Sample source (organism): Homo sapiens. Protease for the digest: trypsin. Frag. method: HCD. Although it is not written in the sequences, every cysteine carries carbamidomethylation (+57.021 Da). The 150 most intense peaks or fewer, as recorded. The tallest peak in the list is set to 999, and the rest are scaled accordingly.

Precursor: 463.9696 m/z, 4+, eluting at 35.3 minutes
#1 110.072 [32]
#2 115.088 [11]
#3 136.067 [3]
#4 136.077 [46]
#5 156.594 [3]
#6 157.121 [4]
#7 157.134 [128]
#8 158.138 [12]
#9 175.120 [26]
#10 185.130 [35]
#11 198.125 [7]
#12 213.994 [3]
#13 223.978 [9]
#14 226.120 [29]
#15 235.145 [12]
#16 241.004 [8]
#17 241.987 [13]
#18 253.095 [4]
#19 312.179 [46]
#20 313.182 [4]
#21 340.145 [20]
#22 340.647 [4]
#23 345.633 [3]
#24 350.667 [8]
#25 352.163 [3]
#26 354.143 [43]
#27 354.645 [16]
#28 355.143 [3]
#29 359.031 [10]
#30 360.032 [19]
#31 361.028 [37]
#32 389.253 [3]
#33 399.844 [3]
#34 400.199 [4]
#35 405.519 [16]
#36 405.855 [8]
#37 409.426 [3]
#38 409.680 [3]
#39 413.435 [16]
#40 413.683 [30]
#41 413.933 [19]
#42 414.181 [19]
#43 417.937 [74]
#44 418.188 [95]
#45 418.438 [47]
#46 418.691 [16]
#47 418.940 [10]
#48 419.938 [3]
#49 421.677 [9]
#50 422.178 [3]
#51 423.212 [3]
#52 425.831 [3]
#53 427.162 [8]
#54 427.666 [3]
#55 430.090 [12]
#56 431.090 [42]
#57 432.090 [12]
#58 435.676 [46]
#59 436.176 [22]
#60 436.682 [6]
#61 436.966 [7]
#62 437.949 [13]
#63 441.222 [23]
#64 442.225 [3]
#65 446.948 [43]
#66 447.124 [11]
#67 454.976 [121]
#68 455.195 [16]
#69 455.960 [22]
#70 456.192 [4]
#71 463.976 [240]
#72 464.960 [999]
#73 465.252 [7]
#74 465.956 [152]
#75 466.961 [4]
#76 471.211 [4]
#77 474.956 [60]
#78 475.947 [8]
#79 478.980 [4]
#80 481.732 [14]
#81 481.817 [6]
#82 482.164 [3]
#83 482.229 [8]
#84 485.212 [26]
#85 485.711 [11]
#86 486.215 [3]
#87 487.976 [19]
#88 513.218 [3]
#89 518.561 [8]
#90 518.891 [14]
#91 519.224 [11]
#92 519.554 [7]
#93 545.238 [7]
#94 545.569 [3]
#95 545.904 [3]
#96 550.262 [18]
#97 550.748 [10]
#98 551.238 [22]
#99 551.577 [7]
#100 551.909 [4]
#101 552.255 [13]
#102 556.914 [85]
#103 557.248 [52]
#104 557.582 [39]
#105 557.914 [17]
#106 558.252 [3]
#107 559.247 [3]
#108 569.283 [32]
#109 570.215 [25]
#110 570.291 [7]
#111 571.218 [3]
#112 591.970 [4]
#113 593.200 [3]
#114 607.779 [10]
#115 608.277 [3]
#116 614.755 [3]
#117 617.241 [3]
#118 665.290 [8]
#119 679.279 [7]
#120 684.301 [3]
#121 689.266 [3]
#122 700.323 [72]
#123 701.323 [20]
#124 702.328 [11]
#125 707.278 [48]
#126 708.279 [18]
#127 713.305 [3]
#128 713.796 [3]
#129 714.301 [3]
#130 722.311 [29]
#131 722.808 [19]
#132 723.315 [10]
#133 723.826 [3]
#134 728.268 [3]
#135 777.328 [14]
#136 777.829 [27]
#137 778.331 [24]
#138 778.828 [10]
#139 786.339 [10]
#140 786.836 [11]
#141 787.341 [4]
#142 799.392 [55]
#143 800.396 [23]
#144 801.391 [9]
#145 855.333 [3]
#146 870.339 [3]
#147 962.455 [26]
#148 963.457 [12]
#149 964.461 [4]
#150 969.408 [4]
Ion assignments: y1 +R = 175.120, y2 +H = 312.179, y2++ = 156.594, y3 +E = 441.222, y4 +Q = 569.283, y5 +M = 700.323, y5++ = 350.667, y6 +V = 799.392, y6++ = 400.199, y7 +Y = 962.455, y7++ = 481.732, y8++ +H = 550.262, y9++ +D = 607.779, y9+++ = 405.519, y10++ +D = 665.290, y11++ +N = 722.311, y12++ +Q = 786.339, y13+++ +P = 556.914, y13++++ = 417.937, b2 +AL = 185.130, y3-H2O = 423.212, y4-NH3 = 552.255, y11-H2O++ = 713.305, y11-NH3++ = 713.796, y12-NH3++ = 777.829, a2 = 157.134, int(PQND) = 455.195, int(NDDH) = 482.164, int(PQNDD) = 570.215, int(PQNDDH) = 707.278, imm. H = 110.072, imm. Y = 136.077, a2 13C = 158.138, y2 13C = 313.182, y9+++ 13C = 405.855, y13++++ 13C = 418.188, y13++++ 13C2 = 418.438, y13++++ 13C3 = 418.691, y3 13C = 442.225, y7++ 13C = 482.229, y13+++ 13C = 557.248, y13+++ 13C2 = 557.582, y13+++ 13C3 = 557.914, y4 13C = 570.291, int(PQNDD) 13C = 571.218, y9++ 13C = 608.277, y5 13C = 701.323, y5 13C2 = 702.328, int(PQNDDH) 13C = 708.279, y11-NH3++ 13C = 714.301, y11++ 13C = 722.808, y11++ 13C2 = 723.315, y12-NH3++ 13C = 778.331, y12-NH3++ 13C2 = 778.828, y12++ 13C = 786.836, y12++ 13C2 = 787.341, y6 13C = 800.396, y7 13C = 963.457, y7 13C2 = 964.461
Likeliest peptide: ALPQNDDHYVMQEHR (99%)
Molecular formula: C78H117N25O26S; Precursor error: +9.2 ppm; Bond coverage: 13 of 14; Protein match: Activated CDC42 kinase 1 (TNK2, Q07912); Measured neutral mass: 1851.849 Da; Order not fixed by the main ion series: A1-L2